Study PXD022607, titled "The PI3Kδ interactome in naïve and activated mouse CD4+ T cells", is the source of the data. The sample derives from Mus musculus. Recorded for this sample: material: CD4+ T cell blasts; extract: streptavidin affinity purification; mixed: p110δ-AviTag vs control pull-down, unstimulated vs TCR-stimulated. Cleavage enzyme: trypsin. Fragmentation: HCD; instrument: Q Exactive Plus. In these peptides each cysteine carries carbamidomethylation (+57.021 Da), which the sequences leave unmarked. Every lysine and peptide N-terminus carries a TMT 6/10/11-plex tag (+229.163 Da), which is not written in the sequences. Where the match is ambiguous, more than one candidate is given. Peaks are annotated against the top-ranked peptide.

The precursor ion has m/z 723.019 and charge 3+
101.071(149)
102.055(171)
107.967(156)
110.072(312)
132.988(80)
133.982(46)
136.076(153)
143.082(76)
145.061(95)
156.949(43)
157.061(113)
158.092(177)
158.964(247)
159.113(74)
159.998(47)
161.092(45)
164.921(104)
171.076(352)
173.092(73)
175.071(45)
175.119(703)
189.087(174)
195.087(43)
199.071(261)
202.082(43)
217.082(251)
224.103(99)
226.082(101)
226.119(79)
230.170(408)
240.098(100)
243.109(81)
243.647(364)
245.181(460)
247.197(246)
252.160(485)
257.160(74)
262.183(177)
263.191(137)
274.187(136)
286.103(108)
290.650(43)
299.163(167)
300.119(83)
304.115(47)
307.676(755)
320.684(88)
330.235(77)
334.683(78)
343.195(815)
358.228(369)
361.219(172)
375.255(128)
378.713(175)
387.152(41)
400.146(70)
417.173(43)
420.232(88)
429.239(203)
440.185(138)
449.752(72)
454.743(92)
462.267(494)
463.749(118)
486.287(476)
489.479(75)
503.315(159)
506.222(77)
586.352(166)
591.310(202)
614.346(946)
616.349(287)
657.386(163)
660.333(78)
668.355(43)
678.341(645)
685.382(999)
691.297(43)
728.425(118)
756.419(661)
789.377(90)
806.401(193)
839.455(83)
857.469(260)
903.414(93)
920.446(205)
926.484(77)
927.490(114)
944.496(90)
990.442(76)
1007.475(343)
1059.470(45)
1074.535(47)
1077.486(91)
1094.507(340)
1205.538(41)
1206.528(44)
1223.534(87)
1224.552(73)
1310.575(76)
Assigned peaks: 685.382 -> b4, 614.346 -> b3, 175.119 -> y1, 756.419 -> b5, 678.341 -> y6, 462.267 -> y4, 486.287 -> b2, 230.170 -> whole tag, 358.228 -> b1, 171.076 -> int. TS-H2O, 1007.475 -> y9, 1094.507 -> y10, 199.071 -> int. SE-H2O, 857.469 -> b6, 217.082 -> int. SE, 920.446 -> y8, 591.310 -> y5, 806.401 -> y7, 158.092 -> y1-NH3, 189.087 -> int. TS, 361.219 -> y3, 102.055 -> Imm-E, 586.352 -> a3, 657.386 -> a4, 101.071 -> Imm-Q, 274.187 -> y2, 728.425 -> a5, 157.061 -> int. SS-H2O, 286.103 -> int. SES-H2O, 903.414 -> y8-NH3, 1077.486 -> y10-NH3, 944.496 -> b7, 789.377 -> y7-NH3, 839.455 -> b6-H2O, 243.109 -> int. NQ, 660.333 -> y6-H2O, 926.484 -> b7-H2O, 330.235 -> a1, 143.082 -> int. AA, 990.442 -> y9-NH3, 1310.575 -> y12, 257.160 -> y2-NH3, 173.092 -> int. AT, 304.115 -> int. SES, 175.071 -> int. SS, 161.092 -> int. TS-CO, 1206.528 -> y11-NH3, 202.082 -> int. SN, 417.173 -> int. SSNQ, 668.355 -> b4-NH3, 1205.538 -> y11-H2O
ID: QQQAATSESSNQSETSVR
Probability: 0.99
Not ruled out: none close
Modifications: only the fixed ones
Elemental formula: C82[13C]4H144N27[15N]O37
Theoretical neutral mass: 2166.0352 Da
Intensity explained: 59%
Backbone bonds with an ion: 17 of 17
Species: Mus musculus